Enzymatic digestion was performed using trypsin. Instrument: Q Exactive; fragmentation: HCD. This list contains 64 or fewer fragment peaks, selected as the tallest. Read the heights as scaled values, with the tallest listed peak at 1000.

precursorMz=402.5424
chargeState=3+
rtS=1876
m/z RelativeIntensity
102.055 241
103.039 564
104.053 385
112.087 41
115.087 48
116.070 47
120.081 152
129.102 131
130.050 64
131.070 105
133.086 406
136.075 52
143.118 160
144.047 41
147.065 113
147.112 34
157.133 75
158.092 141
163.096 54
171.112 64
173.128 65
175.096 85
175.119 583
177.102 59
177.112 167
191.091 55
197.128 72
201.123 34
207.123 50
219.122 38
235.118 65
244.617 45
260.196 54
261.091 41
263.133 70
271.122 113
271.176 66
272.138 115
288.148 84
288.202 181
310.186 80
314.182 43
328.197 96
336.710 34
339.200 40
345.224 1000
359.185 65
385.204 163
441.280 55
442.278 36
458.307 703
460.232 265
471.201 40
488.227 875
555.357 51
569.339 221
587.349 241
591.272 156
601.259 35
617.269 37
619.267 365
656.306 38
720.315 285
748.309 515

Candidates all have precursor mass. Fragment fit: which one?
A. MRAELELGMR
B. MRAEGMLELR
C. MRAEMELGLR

(C)
Matched b and y ions per candidate: 5 for A, 6 for B and 11 for C.

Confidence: firm
Ion assignments: 102.055 (imm(E)); 104.053 (imm(M)); 112.087 (imm(R-NH3)); 143.118 (int. LG-CO); 158.092 (y(1)-NH3); 171.112 (int. LG); 175.119 (y(1)); 244.617 (b(4)++); 261.091 (int. EM); 271.122 (b(2)-NH3); 271.176 (y(2)-NH3); 288.148 (b(2)); 288.202 (y(2)); 328.197 (y(3)-NH3); 345.224 (y(3)); 359.185 (b(3)); 441.280 (y(4)-NH3); 458.307 (y(4)); 460.232 (a(4)); 471.201 (b(4)-NH3); 488.227 (b(4)); 569.339 (y(5)-H2O); 587.349 (y(5)); 591.272 (a(5)); 601.259 (b(5)-H2O); 619.267 (b(5)); 720.315 (a(6)); 748.309 (b(6))